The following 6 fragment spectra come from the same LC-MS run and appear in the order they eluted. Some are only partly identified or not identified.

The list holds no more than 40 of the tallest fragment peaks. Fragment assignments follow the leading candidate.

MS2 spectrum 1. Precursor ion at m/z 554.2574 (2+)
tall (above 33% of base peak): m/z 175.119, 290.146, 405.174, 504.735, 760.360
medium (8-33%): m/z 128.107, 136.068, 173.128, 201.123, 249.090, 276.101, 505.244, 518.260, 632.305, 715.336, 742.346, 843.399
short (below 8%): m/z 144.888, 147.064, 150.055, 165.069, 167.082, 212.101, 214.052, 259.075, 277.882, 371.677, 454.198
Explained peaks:
175.119  y1 +R
290.146  y2 +D
405.174  y3 +D
632.305  b5
Best match: [Gln->pyro-Glu]-QLLLT[Phospho]ADDR
Probability correct: 0.95
Next best: nothing close
Formula: C44H75N12O19P | Precursor error: -0.6 ppm | Source protein: Fructose-bisphosphate aldolase A (ALDOA, P04075) | Residues: 61-69

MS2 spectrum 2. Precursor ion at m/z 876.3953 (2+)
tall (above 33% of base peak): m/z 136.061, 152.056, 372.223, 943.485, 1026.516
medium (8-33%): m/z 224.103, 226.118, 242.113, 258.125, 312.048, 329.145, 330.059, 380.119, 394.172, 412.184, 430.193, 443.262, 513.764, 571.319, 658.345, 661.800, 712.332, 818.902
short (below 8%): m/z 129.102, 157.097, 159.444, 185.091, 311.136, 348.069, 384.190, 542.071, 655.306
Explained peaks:
372.223  y3 +PQK
443.262  y4 +A
571.319  y5 +Q
658.345  y6 +S
943.485  y9 +PTS
661.800  y12^2 +PTT[Phospho]
712.332  y13^2 +T
185.091  b2 +SP
242.113  b3 +G
329.145  b4 +S
430.193  b5 +T
129.102  y1-H2O
1026.516  y10-H3PO4
513.764  y10-H3PO4^2
224.103  b3-H2O
311.136  b4-H2O
412.184  b5-H2O
157.097  a2
226.118  int. PQ
380.119  int. PTT[Phospho]
384.190  int. SQAP
Best match: SPGSTPTT[Phospho]PTSSQAPQK
Probability correct: 0.98
Next best: nothing close
Formula: C69H115N20O31P | Precursor error: -0.8 ppm | Source protein: Nuclear pore complex protein Nup214 (NUP214, P35658) | Residues: 430-446

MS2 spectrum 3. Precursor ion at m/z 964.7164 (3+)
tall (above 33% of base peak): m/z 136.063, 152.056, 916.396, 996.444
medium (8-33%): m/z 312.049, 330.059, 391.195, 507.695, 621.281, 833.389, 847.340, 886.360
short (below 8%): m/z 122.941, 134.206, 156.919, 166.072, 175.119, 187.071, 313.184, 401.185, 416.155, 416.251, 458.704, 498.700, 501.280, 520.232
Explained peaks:
175.119  y1 +R
391.195  y3 +SE
520.232  y4 +E
621.281  y5 +T
507.695  y8^2 +PS[Phospho]E
833.389  b8
996.444  b9 +Y
916.396  y8-H3PO4
458.704  y8-H3PO4^2
Best match: RGPNYTSGYGTNSELS[Phospho]NPS[Phospho]ETESER
Probability correct: 0.35
Next best: RGPNYTSGYGTNS[Phospho]ELSNPS[Phospho]ETESER 0.30; RGPNYTSGYGT[Phospho]NSELSNPS[Phospho]ETESER 0.20
Too few site-determining ions to place the modification firmly.
Source protein: RNA-binding protein FXR1 (FXR1, P51114) | Residues: 391-415

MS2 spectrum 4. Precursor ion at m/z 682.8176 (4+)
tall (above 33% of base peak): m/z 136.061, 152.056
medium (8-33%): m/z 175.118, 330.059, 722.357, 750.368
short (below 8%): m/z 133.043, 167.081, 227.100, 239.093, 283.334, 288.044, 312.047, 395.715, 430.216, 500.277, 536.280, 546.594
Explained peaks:
175.118  y1 +R
536.280  y4 +TPY
722.357  y5 +W
430.216  y6^2 +H
750.368  y12^2
Best match: GPSHPLDLGTSS[Phospho]PNTSQIHWTPYR
Probability correct: 0.35
Next best: GPS[Phospho]HPLDLGTSSPNTSQIHWTPYR 0.10; GPSHPLDLGTS[Phospho]SPNTSQIHWTPYR 0.10; GPSHPLDLGT[Phospho]SSPNTSQIHWTPYR 0.05
Too few site-determining ions to place the modification firmly.

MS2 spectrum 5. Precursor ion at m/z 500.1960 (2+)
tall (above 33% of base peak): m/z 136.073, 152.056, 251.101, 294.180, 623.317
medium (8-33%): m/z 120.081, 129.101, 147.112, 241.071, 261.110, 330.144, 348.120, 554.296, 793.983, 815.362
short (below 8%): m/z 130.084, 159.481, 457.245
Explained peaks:
147.112  y1 +K
294.180  y2 +F
457.245  y3 +Y
554.296  y4 +P
129.101  y1-H2O
130.084  y1-NH3
623.317  y5-H3PO4
348.120  b3-H3PO4
251.101  a2
120.081  F immonium
136.073  Y immonium
Best match: DYS[Phospho]PYFK
Probability correct: 0.99
Next best: nothing close
Formula: C45H59N8O16P | Precursor error: -1.2 ppm

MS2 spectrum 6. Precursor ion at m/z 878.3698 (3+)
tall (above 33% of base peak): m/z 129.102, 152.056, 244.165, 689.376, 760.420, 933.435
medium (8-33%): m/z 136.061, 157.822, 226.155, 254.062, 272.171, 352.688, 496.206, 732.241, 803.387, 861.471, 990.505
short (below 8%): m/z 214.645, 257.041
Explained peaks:
244.165  y2 +PK
689.376  y7
760.420  y8 +A
861.471  y9 +T
990.505  y10 +E
129.102  y1-H2O
226.155  y2-H2O
803.387  b7-H3PO4
Best match: SFS[Phospho]KEELMS[Phospho]SDLEETAGSTSIPK
Probability correct: 0.25
Next best: SFS[Phospho]KEELMSS[Phospho]DLEETAGSTSIPK 0.25; S[Phospho]FSKEELMSS[Phospho]DLEETAGSTSIPK 0.20; S[Phospho]FSKEELMS[Phospho]SDLEETAGSTSIPK 0.20
Too few site-determining ions to place the modification firmly.
Source protein: Nucleolar protein 56 (NOP56, O00567) | Residues: 511-533

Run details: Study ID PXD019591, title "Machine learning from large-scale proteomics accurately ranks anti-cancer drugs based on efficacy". Organism(s): Homo sapiens. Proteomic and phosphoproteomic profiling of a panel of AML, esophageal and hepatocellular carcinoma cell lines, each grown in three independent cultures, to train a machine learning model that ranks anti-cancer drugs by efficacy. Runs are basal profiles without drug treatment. Experimental condition: material: cancer cell line. The digest was prepared with trypsin. The experiment used Q Exactive Plus as its mass spectrometer.